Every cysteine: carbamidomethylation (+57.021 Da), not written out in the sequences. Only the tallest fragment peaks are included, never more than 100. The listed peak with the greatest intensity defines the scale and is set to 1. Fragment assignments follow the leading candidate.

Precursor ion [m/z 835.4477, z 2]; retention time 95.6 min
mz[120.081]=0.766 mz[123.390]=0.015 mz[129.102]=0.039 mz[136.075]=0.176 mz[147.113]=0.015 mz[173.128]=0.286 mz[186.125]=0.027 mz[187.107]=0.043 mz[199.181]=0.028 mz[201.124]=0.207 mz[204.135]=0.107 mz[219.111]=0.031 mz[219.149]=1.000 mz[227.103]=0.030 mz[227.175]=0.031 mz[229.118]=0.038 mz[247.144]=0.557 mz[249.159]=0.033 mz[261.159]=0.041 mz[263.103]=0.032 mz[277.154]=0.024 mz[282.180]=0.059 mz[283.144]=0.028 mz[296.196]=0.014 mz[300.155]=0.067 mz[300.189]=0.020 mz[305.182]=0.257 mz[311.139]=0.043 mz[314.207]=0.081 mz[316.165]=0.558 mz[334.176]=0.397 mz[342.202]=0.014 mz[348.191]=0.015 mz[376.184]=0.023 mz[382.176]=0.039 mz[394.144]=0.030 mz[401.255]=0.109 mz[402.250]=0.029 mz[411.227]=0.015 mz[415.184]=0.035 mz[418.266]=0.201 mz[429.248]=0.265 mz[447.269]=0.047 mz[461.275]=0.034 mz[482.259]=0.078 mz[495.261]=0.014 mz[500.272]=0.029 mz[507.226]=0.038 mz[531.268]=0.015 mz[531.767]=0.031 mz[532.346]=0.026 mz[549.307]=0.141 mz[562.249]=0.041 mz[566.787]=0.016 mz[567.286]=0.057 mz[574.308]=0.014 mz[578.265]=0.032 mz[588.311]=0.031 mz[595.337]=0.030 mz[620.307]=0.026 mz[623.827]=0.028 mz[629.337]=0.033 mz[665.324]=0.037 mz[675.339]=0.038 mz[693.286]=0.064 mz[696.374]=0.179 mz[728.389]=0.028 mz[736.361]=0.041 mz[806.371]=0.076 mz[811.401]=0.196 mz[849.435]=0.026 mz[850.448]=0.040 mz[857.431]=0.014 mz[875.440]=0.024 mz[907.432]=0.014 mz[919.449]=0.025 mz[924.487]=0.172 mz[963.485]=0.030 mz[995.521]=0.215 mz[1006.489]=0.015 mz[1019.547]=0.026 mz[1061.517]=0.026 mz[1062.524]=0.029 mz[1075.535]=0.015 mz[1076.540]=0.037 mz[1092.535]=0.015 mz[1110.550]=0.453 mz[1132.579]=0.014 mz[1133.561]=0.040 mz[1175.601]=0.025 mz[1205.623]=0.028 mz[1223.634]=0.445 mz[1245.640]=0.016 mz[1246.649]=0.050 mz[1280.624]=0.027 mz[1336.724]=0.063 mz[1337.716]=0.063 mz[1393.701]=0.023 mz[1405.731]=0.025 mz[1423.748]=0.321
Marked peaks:
m/z 147.11: y1
m/z 204.14: y2
m/z 305.18: y3
m/z 418.27: y4
m/z 549.31: y5
m/z 696.37: y6
m/z 811.40: y7
m/z 924.49: y8
m/z 995.52: y9
m/z 1110.55: y10
m/z 1223.63: y11
m/z 1336.72: y12
m/z 1423.75: y13
m/z 247.14: b2
m/z 334.18: b3
m/z 129.10: y1-18
m/z 186.13: y2-18
m/z 187.11: y2-17
m/z 1092.54: y10-18
m/z 1205.62: y11-18
m/z 1405.73: y13-18
m/z 316.17: b3-18
m/z 429.25: b4-18
m/z 219.15: a2
m/z 173.13: int SI-28
m/z 199.18: int IL-28
m/z 201.12: int SI
m/z 227.18: int IL
m/z 229.12: int LD
m/z 263.10: int DF
m/z 282.18: int VSI-18
m/z 296.20: int SIL-18
m/z 300.16: int LDA
m/z 300.19: int VSI
m/z 314.21: int SIL
m/z 342.20: int ILD
m/z 376.18: int LDF
m/z 394.14: int DFM
m/z 415.18: int DALD
m/z 507.23: int LDFM
m/z 120.08: imm(F)
Possible sequences:
  FVSILDALDFMLTGK, probability 0.99
Formula: C78H124N16O22S | Calculated monoisotopic mass: 1668.8797 Da | Precursor mass error: +0.7 ppm | Matched intensity: 78% | Bond coverage: 13 of 14 | Taxon: Psylliodes chrysocephalus

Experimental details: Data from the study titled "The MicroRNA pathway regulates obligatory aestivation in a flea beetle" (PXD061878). Organism: Psylliodes chrysocephalus. The study asks whether the microRNA pathway regulates obligatory summer dormancy (aestivation) in the cabbage stem flea beetle. Female adults fed dsRNA against Dicer-1 and Drosha, or control dsRNA against GFP, were sampled before aestivation (5 days) and during aestivation (15 days), with controls also at 30 days. Whole-body proteomes were compared by label-free quantification. Experimental condition: material: whole body, adult females (pool of 4). Proteins were subjected to digestion with trypsin. Instrument: Q Exactive (fragmentation by HCD).